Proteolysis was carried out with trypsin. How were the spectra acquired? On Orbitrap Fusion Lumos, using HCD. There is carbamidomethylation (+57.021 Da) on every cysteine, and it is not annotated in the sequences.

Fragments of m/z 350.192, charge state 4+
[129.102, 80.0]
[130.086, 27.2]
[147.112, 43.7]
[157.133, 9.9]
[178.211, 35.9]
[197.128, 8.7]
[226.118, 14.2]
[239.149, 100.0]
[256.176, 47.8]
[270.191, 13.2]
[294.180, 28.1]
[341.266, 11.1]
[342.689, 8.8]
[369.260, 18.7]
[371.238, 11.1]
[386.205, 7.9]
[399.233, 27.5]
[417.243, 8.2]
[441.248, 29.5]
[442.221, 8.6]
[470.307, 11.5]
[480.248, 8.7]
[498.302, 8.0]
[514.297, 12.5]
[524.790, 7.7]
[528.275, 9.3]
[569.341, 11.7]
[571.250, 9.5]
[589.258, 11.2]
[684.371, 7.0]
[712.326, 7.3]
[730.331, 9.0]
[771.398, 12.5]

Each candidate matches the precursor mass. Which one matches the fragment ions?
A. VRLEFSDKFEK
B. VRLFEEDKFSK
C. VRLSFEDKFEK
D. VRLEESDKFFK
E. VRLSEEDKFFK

D, i.e. VRLEESDKFFK. Matched b and y ions per candidate: 4 for A, 3 for B, 3 for C, 11 for D and 8 for E.

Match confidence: 99%
Assigned peaks:
m/z 147.112: y1
m/z 294.180: y2
m/z 441.248: y3
m/z 569.341: y4
m/z 684.371: y5
m/z 342.689: y5(2+)
m/z 771.398: y6
m/z 386.205: y6(2+)
m/z 256.176: b2
m/z 369.260: b3
m/z 498.302: b4
m/z 129.102: y1-18
m/z 130.086: y1-17
m/z 239.149: b2-17
m/z 341.266: a3
m/z 470.307: a4
m/z 270.191: int(RL)
m/z 399.233: int(RLE)
m/z 528.275: int(RLEE)